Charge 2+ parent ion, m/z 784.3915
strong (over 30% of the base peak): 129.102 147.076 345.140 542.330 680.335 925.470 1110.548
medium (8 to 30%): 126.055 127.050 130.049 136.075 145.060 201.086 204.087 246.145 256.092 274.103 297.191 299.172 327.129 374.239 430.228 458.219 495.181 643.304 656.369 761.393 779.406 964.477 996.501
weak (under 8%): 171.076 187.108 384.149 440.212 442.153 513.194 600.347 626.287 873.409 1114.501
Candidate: GSEAINAPGDNPAKVQ (0.99)
Mods: none | Source protein: Complement C1r subcomponent-like protein (C1RL, Q9NZP8) | Protein's organism: Homo sapiens
Matched peaks: 127.050 b2-H2O | 130.049 y1-NH3 | 145.060 b2 | 147.076 y1 | 201.086 int. EA | 246.145 y2 | 256.092 b3-H2O | 274.103 b3 | 297.191 int. PAK | 299.172 int. AIN | 327.129 b4-H2O | 345.140 b4 | 374.239 y3 | 384.149 int. PGDN | 430.228 a5 | 440.212 b5-H2O | 458.219 b5 | 542.330 y5 | 643.304 b7 | 656.369 y6 | 925.470 y9 | 996.501 y10 | 1110.548 y11

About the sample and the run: Sample source (organism): Homo sapiens. Sample conditions: material: urine; clinical group: healthy; extract: protein fraction (ultrafiltration retentate, digested); fraction: fraction 3-5; method: LC-MS/MS, Q Exactive. Fragmentation by HCD.